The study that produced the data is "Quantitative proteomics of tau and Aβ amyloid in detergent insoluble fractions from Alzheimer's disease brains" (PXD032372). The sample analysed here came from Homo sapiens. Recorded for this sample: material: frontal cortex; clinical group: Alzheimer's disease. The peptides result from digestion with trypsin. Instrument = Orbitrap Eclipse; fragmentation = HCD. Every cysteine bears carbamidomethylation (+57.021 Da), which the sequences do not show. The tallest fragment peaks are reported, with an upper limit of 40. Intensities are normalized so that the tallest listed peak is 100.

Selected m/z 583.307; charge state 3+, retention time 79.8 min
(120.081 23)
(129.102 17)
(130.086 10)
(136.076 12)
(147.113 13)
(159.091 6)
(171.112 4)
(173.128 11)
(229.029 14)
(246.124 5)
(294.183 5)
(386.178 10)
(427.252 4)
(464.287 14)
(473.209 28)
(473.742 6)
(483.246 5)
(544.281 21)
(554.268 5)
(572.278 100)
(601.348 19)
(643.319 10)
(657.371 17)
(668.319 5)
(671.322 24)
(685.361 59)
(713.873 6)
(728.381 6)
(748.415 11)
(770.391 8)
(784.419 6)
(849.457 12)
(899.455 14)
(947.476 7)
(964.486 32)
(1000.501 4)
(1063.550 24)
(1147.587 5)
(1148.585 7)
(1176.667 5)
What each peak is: y1 = 147.11; y2 = 294.18; y4 = 464.29; y5 = 601.35; y6 = 748.42; y7 = 849.46; y8 = 964.49; y9 = 1063.55; b3 = 386.18; b4 = 473.21; b5 = 572.28; b6 = 685.36; b7 = 784.42; b8 = 899.46; b9 = 1000.50; b10 = 1147.59; b12^2 = 671.32; y1-H2O = 129.10; y1-NH3 = 130.09; y8-NH3 = 947.48; y8-H2O^2 = 473.74; b5-H2O = 554.27; a5 = 544.28; a6 = 657.37; int. GL = 171.11; int. VIVD = 427.25; immonium F = 120.08; b10 isotope = 1148.59
ID: RNDSVIVDTFHGLFK (prob. 99%)
Formula: C79H122N22O23; Calculated mass: 1746.9053 Da; Bond coverage: 12 of 14; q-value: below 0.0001